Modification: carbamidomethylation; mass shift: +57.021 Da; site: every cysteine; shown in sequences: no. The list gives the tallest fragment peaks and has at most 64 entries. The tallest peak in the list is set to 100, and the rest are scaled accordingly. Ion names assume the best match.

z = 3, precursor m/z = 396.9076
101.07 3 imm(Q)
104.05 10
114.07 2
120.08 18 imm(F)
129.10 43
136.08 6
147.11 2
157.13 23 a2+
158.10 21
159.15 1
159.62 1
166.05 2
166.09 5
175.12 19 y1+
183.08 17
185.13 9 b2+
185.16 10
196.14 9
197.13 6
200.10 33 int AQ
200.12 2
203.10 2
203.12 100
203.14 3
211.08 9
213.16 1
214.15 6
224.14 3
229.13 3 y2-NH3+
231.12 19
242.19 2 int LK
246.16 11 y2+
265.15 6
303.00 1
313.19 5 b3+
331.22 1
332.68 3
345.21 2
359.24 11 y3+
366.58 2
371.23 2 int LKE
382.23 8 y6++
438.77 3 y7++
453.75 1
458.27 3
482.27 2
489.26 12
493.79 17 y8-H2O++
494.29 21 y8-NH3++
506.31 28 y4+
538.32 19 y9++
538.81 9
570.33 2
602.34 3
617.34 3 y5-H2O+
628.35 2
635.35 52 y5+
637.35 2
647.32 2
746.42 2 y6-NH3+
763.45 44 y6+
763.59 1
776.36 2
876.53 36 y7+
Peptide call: IAQLKEFIAR, 99%
Elemental formula: C55H93N15O14; Error: -1.4 ppm; Intensity explained: 52%; Cleavages seen: 9 of 9; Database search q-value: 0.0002; From protein: ABC-type transport system, ATP-binding protein (CD630_20680, Q188D7); Protein positions: 263-272; Residues whose order the peaks leave open: none

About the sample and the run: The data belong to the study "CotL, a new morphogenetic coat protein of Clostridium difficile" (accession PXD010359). The biological source of the sample is Clostridioides difficile 630. The sample: strain: 630; material: spores; extract: total spore proteins, urea 8 M. Enzyme used for proteolysis: trypsin. MS/MS on Q Exactive HF, fragmentation by HCD.